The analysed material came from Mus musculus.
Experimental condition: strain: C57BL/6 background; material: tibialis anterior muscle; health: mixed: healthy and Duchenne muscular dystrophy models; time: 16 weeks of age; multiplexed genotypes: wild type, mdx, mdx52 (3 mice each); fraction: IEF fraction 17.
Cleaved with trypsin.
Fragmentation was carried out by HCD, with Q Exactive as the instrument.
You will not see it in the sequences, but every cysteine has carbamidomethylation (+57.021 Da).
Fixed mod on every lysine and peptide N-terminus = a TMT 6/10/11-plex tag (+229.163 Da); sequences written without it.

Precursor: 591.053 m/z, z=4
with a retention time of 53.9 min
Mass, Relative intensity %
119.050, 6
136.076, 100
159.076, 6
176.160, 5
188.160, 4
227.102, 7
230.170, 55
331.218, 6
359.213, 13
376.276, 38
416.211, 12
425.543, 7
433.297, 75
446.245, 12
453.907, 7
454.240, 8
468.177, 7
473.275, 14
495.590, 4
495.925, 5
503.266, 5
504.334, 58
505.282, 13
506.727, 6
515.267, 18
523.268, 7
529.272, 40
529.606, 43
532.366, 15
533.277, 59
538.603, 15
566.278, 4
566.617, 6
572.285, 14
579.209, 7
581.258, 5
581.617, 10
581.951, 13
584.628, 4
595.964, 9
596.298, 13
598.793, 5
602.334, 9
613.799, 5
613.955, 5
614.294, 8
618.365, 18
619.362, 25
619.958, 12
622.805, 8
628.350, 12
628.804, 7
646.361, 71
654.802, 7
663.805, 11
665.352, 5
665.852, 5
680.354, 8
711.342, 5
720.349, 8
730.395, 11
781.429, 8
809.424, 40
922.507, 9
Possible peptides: {"ESSIYLIGGSIPEEDAGK, carrying a calcium ion in place of two protons (+37.947 Da) at an undetermined site": "high"}
Protein: Omega-amidase NIT2 (Nit2, Q9JHW2); Position in protein: 75-92; Organism: Mus musculus
Peak assignments: Imm-Y = 136.076, tag ion = 230.170, a1 = 331.218, b1 = 359.213, y1 = 376.276, y2 = 433.297, b2 = 446.245, y3 = 504.334, a3 = 505.282, y7(2+) = 506.727, b3-H2O = 515.267, b3 = 533.277, y4-NH3 = 602.334, a4 = 618.365, y4 = 619.362, b4-H2O = 628.350, b4 = 646.361, y11-H2O(2+) = 654.802, y11(2+) = 663.805, y12-H2O(2+) = 711.342, y12(2+) = 720.349, y5-H2O = 730.395, a5 = 781.429, b5 = 809.424, b6 = 922.507